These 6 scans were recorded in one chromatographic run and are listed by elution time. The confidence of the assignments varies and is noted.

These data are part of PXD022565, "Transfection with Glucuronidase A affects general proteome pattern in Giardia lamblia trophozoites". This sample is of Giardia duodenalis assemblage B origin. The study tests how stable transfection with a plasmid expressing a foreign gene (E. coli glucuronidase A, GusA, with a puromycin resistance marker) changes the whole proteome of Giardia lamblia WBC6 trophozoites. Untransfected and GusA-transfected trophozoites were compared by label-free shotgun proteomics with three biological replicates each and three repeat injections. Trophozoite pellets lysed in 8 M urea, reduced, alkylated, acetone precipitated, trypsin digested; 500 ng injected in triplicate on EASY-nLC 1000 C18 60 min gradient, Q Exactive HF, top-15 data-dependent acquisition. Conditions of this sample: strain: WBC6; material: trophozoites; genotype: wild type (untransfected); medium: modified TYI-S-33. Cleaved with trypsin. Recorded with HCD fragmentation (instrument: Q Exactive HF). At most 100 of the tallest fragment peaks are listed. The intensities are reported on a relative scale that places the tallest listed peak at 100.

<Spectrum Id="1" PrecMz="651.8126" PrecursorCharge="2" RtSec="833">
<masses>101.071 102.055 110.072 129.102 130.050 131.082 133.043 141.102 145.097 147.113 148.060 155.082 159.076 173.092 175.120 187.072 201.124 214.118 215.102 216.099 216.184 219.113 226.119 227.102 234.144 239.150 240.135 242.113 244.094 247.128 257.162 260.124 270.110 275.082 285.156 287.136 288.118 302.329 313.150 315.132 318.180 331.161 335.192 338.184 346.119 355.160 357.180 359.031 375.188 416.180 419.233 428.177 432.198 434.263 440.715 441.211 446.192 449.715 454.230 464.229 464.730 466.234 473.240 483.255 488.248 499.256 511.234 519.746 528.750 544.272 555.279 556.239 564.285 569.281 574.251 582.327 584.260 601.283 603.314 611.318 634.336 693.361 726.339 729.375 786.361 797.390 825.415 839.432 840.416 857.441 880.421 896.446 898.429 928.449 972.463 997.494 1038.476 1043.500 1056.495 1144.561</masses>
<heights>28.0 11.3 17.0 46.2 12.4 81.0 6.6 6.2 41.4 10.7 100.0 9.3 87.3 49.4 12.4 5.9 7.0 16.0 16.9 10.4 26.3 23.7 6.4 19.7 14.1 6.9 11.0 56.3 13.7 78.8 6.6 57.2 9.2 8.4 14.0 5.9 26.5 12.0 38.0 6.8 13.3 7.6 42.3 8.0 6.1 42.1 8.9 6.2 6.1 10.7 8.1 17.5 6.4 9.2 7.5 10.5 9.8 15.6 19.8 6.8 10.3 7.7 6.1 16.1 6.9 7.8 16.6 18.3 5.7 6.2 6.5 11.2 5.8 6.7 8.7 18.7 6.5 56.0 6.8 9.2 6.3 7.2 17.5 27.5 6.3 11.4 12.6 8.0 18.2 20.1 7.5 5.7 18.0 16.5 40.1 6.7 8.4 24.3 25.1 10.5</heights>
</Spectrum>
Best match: SATADQKPEQVE [99%]
Peak identities:
y1: 148.060
b2: 159.076
a2: 131.082
y2: 247.128
b3: 260.124
b3-H2O: 242.113
y5: 601.283
int. AT: 173.092
int. PEQ: 355.160
int. AT-CO: 145.097
y8: 972.463
b4-H2O: 313.150
imm Q: 101.071
y6: 729.375
int. TAD: 288.118
b10: 1056.495
y9: 1043.500
y7: 857.441
int. PEQV: 454.230
int. PE: 227.102
b10-H2O++: 519.746
y7-NH3: 840.416
b5-H2O: 428.177
b9: 928.449
int. QKPE: 483.255
int. DQ: 244.094
y1-H2O: 130.050
imm E: 102.055
b6-H2O: 556.239
int. TADQ: 416.180
y10: 1144.561
int. DQ-CO: 216.099
b5: 446.192
int. AT-H2O: 155.082
int. TAD-H2O: 270.110
y3-H2O: 357.180
b6: 574.251
b10-H2O: 1038.476
y7-H2O: 839.432
b4: 331.161
int. ADQ: 315.132
b11-H2O++: 569.281
int. QK: 257.162
y5-NH3: 584.260
y3: 375.188
int. AD: 187.072
b10++: 528.750

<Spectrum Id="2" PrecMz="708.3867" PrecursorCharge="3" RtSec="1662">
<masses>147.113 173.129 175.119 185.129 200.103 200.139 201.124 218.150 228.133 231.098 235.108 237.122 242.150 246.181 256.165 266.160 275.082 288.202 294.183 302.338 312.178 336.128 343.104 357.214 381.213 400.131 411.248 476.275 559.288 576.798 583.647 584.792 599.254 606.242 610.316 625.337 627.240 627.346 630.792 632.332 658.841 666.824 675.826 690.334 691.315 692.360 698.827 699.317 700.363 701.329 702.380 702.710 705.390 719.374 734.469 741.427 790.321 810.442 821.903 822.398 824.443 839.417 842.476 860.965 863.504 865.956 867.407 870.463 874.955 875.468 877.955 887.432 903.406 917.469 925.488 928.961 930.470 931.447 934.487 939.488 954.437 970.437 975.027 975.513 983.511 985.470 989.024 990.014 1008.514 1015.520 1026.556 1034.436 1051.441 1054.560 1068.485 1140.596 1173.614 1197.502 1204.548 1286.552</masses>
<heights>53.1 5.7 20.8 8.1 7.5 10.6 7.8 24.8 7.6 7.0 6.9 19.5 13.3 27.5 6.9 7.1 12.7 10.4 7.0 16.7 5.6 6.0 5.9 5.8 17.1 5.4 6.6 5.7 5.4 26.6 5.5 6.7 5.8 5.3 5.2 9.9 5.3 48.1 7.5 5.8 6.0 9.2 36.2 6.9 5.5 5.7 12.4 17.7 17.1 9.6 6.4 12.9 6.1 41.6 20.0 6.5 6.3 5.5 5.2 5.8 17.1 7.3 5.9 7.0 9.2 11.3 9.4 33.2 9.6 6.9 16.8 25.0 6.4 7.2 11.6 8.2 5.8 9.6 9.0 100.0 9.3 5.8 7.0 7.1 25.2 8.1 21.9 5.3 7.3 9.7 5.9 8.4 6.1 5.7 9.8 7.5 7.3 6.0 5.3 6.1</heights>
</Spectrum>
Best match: RGVVISEEPREGQPLTEVK [90%]
Peak identities:
b17++: 939.488
y1: 147.113
y11++: 627.346
b13++: 719.374
b8: 870.463
y2: 246.181
y9-NH3: 983.511
b18++: 989.024
b15++: 824.443
prec-NH3+++: 702.710
b16-H2O++: 865.956
y18-NH3++: 975.513
y18-H2O++: 975.027
int. GVV: 256.165
b7: 741.427
prec-H2O+++: 702.380
a8: 842.476
y3-H2O: 357.214
y4: 476.275
Likely also present: M(ox)DHKFDLMYAK [z=2] - y2 218.150, y3 381.213, b3 400.131, y5 625.337, b6 790.321, y7 887.432, b7 903.406, b9 1197.502

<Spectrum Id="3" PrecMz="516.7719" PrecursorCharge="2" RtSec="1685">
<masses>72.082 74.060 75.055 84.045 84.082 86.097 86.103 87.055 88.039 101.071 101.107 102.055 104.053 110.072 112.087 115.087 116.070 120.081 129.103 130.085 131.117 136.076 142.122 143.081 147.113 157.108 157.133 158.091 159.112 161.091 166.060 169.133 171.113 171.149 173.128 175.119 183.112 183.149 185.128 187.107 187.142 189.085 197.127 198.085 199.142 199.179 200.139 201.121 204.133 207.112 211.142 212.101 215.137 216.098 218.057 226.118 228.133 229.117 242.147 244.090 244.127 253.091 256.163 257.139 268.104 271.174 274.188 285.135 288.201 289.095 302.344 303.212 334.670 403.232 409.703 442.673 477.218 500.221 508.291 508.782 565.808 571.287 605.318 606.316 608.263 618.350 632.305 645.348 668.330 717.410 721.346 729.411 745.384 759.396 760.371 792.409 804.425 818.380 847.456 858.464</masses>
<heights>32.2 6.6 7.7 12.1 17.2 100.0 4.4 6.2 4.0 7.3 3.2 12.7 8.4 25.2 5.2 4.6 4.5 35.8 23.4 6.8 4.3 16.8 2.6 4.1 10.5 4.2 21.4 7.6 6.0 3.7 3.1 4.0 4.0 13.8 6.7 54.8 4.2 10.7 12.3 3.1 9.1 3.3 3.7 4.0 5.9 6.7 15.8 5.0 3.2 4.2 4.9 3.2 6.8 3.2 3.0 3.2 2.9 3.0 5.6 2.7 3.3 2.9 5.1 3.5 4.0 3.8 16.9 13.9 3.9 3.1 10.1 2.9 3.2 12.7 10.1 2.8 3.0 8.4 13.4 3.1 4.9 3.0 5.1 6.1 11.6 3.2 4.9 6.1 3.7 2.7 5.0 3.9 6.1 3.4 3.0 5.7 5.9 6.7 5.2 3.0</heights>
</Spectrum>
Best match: SSVNLEDLR [80%]
Peak identities:
imm L/I: 86.097
y1: 175.119
imm V: 72.082
y3: 403.232
imm E: 102.055
imm E-H2O: 84.045
y1-NH3: 158.091
imm N: 87.055
y5: 645.348
imm R-NH3: 112.087
y1-H2O: 157.108
imm D: 88.039
y2: 288.201
y2-NH3: 271.174
y6: 759.396
y7: 858.464

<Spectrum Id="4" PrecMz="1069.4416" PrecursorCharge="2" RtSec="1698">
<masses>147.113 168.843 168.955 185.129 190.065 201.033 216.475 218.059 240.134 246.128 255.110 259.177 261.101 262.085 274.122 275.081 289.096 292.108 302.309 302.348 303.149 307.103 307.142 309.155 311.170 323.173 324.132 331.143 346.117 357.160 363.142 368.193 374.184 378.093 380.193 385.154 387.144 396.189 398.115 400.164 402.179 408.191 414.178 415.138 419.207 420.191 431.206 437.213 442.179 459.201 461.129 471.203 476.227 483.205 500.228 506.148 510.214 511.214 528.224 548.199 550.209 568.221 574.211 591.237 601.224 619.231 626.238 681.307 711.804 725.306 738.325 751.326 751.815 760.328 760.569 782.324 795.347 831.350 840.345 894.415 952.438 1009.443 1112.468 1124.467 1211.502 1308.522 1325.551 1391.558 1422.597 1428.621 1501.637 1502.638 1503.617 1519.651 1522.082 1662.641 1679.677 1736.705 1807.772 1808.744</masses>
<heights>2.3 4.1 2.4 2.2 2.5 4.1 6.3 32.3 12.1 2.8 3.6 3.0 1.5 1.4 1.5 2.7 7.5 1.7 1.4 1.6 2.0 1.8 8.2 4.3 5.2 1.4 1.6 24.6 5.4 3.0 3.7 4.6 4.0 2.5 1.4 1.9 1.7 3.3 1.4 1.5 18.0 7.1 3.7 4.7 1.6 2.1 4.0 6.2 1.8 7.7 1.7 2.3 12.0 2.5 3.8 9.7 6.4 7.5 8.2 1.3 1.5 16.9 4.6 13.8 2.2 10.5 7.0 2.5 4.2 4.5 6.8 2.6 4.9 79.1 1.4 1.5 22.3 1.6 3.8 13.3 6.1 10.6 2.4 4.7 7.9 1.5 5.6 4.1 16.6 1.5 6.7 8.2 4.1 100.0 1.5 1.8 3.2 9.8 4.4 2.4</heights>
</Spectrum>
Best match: GC(cam)IAGC(cam)PPNSDDVGGIC(cam)TC(cam)K [99%]
Peak identities:
y14: 1519.651
y14++: 760.328
b2: 218.059
b3: 331.143
y7: 795.347
b4: 402.179
y4: 568.221
y13: 1422.597
a6: 591.237
y8: 894.415
y9: 1009.443
b6: 619.231
y16: 1736.705
y14-NH3: 1502.638
y2: 307.142
y11: 1211.502
b5: 459.201
int. PPNSD: 511.214
int. AGC(cam): 289.096
y3: 408.191
int. PPNSDD: 626.238
y6: 738.325
y14-H2O: 1501.637
y12: 1325.551
y14-NH3++: 751.815
y10: 1124.467
int. PPN: 309.155
y13++: 711.804
a4: 374.184
a5: 431.206
y15++: 840.345
int. PPNS: 396.189
y15: 1679.677
int. C(cam)I-CO: 246.128
y14-H2O++: 751.326
a2: 190.065
y5: 681.307
y1: 147.113
int. IA: 185.129
b6-H2O: 601.224
a3: 303.149
y15-NH3: 1662.641
y4-H2O: 550.209
y12-NH3: 1308.522
int. C(cam)I: 274.122
int. C(cam)T: 262.085

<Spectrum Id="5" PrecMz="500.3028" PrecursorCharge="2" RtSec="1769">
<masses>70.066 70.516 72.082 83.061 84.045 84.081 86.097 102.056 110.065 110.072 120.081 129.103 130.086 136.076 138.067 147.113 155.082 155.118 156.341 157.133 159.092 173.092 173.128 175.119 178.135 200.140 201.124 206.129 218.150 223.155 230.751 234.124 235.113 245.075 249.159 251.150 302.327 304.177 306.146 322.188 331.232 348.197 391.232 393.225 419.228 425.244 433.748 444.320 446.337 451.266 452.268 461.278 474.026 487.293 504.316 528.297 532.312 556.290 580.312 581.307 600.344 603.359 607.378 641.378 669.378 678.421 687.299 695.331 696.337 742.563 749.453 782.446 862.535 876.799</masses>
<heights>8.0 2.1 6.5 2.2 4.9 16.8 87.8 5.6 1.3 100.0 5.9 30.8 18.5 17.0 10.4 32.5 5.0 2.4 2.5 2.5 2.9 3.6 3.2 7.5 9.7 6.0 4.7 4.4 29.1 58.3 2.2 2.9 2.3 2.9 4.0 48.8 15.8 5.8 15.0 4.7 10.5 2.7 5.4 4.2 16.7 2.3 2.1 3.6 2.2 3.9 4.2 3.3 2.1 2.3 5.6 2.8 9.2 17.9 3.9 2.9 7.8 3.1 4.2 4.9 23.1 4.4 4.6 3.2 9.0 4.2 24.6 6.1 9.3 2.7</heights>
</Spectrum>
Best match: HLAAYLLAK [99%]
Peak identities:
imm H: 110.072
imm L/I: 86.097
a2: 223.155
b2: 251.150
y1: 147.113
y1-H2O: 129.103
y2: 218.150
y7: 749.453
b6: 669.378
y1-NH3: 130.086
b5: 556.290
imm Y: 136.076
imm K-NH3: 84.081
int. LAAY: 419.228
int. AAY: 306.146
y3: 331.232
y8: 862.535
b7: 782.446
y2-H2O: 200.140
b3-H2O: 304.177
a6: 641.378
y2-NH3: 201.124
b3: 322.188
y6: 678.421
b4: 393.225
y5: 607.378
y4: 444.320
int. AYLL: 461.278
a5: 528.297

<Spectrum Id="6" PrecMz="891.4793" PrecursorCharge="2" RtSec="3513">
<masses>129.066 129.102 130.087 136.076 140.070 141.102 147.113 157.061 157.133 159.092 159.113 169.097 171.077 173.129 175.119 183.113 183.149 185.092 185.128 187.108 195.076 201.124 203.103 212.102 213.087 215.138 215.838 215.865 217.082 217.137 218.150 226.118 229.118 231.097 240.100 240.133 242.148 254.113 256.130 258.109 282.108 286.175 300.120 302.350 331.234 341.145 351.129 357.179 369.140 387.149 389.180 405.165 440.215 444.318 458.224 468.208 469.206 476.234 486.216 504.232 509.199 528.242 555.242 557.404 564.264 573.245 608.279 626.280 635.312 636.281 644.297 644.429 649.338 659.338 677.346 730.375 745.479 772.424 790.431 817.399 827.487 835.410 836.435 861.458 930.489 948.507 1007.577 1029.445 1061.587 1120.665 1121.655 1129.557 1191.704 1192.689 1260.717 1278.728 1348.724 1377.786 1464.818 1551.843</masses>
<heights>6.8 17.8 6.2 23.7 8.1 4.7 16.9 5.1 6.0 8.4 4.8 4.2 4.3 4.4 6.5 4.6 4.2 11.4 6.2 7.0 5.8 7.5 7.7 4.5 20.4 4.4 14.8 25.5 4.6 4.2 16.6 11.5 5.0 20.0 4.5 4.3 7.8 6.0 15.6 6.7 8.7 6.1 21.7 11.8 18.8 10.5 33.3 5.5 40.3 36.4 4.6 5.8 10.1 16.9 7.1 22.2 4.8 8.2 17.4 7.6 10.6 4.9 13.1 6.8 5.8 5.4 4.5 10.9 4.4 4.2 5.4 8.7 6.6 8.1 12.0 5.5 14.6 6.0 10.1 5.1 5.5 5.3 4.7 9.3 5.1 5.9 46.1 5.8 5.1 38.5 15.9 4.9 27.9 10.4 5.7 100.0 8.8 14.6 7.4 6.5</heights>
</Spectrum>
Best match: ETSSVSALDFTSLLLAK [99%]
Peak identities:
y12: 1278.728
y9: 1007.577
y10: 1120.665
b4-H2O: 387.149
y11: 1191.704
b3-H2O: 300.120
b2-H2O: 213.087
b2: 231.097
y3: 331.234
y1-H2O: 129.102
b5-H2O: 486.216
y1: 147.113
y4: 444.318
y2: 218.150
y7: 745.479
y13: 1377.786
y6: 644.429
a5: 476.234
a2: 203.103
b5: 504.232
y2-NH3: 201.124
y14: 1464.818
int. SV: 187.108
y5: 557.404
y15: 1551.843
int. AL: 185.128
y1-NH3: 130.087
int. AL-CO: 157.133
b4: 405.165
y12-H2O: 1260.717
b7-H2O: 644.297
b6-H2O: 573.245
int. LD: 229.118
int. SV-CO: 159.113
int. SV-H2O: 169.097